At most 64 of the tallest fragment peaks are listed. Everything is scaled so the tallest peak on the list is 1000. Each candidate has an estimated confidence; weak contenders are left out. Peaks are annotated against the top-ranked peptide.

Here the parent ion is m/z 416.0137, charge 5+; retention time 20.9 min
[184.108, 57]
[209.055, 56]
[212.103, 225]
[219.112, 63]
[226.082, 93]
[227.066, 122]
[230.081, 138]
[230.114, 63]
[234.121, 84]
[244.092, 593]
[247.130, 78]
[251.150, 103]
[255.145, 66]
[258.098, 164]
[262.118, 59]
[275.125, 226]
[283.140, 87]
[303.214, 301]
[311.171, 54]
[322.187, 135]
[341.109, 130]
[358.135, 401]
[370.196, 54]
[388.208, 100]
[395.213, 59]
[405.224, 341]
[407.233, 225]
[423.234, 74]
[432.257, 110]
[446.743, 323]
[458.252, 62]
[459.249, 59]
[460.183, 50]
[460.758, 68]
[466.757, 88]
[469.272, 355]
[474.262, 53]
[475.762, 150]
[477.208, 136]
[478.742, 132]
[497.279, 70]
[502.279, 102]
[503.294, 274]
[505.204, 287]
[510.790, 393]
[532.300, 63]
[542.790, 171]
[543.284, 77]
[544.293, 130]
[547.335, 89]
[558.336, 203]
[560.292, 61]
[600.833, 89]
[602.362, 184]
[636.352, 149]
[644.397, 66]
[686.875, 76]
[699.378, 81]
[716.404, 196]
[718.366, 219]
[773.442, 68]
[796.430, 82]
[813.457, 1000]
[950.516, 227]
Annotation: 184.108: internal PN-CO; 212.103: internal PN; 219.112: internal FA; 226.082: b2-H2O; 227.066: b2-NH3; 230.114: internal GAT; 244.092: b2; 247.130: internal HH-CO; 251.150: internal IH; 262.118: internal NF; 275.125: internal HH; 303.214: y2; 311.171: internal PNV; 322.187: internal AIH; 341.109: b3-NH3; 358.135: b3; 388.208: internal IHH; 407.233: y7²⁺; 423.234: internal TAIH; 432.257: y3; 458.252: y12³⁺; 459.249: internal AIHH; 466.757: y8-H2O²⁺; 475.762: y8²⁺; 477.208: a4; 503.294: y4; 505.204: b4; 544.293: y9²⁺; 600.833: y10²⁺; 602.362: y5; 636.352: y11²⁺; 686.875: y12²⁺; 699.378: y6-NH3; 716.404: y6; 796.430: y7-NH3; 813.457: y7; 950.516: y8
Match: DQNFAGATAIHHPNVAEKR
ID confidence: high, 99%
Precursor mass error: +1.2 ppm
Intensity explained: 64%
From protein: Lysyl endopeptidase (Q7M135)
Species: Lysobacter enzymogenes
Order not fixed by the main ion series: D1-Q2, A5-A7, K18-R19

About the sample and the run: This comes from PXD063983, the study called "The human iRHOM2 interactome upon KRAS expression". The biological material was derived from Homo sapiens. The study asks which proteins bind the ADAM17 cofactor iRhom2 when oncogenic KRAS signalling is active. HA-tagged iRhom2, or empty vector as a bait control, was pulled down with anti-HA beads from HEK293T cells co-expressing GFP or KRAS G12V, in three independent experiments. Proteolysis: trypsin. Measured on Q Exactive (HCD).